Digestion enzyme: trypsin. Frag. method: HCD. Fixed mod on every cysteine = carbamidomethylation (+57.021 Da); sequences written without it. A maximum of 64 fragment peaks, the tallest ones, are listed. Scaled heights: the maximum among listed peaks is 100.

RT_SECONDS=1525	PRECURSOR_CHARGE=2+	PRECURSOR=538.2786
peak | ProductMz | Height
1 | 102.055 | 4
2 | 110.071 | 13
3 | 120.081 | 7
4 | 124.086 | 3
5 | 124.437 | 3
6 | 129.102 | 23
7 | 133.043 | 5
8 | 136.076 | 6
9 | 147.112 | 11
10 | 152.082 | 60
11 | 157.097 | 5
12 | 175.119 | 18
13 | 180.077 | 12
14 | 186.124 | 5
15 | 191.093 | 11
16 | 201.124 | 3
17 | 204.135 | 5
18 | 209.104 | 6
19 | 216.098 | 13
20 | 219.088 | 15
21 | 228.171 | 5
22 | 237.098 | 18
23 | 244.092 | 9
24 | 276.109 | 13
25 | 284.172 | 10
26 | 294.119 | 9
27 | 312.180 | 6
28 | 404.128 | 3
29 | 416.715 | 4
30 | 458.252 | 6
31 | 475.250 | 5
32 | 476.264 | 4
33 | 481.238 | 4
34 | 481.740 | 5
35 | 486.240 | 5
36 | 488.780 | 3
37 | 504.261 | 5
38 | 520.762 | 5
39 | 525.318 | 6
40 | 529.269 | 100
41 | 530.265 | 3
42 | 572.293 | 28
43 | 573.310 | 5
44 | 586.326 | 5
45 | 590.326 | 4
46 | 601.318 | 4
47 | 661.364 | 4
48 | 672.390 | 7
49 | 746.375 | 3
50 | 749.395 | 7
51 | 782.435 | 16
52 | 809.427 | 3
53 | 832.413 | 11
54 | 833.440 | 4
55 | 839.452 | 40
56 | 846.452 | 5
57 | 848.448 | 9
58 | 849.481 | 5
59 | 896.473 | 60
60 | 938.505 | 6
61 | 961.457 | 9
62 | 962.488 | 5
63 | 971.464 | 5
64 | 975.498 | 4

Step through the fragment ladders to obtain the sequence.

The precursor sits at m/z 538.2786 with charge 2+, so the neutral mass is 1074.543 Da.

y series read C-terminus first; origin at water plus a proton (19.018):
y1 175.119: +156.101 = R
y2 312.180: +137.061 = H
y3 475.250: +163.070 = Y
y4 572.293: +97.043 = P
y6 782.435: +210.142 = possibly L/I + P
y7 839.452: +57.017 = G
y8 896.473: +57.021 = G
Going from the last y ion to the whole peptide (MH+): 179.08 = H with the terminal +42.01

From the N-terminus, the b series, with one proton (1.007) as its origin:
b1 180.077: +179.070 = H with the terminal +42.01
b2 237.098: +57.021 = G
b3 294.119: +57.021 = G
b5 504.261: +210.142 = possibly L/I + P
b6 601.318: +97.057 = P
What remains between the final b ion and the whole peptide (MH+, less water)? 456.22 = a gap, not read here

These singly charged ions give only part of the sequence: [+42.0106]-HGG[210.142 Da]PYHR.

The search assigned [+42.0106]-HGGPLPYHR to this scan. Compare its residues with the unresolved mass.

210.142: PL, 210.137 by calculation
Whole peptide: calculated 1074.536 Da, measured 1074.543.

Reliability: 0.90
Ions assigned:
* 110.071 = imm(H)
* 136.076 = imm(Y)
* 152.082 = a1
* 175.119 = y1
* 180.077 = b1
* 209.104 = a2
* 219.088 = b2-H2O
* 237.098 = b2
* 276.109 = b3-H2O
* 294.119 = b3
* 312.180 = y2
* 475.250 = y3
* 476.264 = a5
* 486.240 = b5-H2O
* 504.261 = b5
* 529.269 = prec-H2O²⁺
* 572.293 = y4
* 601.318 = b6
* 746.375 = b7-H2O
* 782.435 = y6
* 839.452 = y7
* 896.473 = y8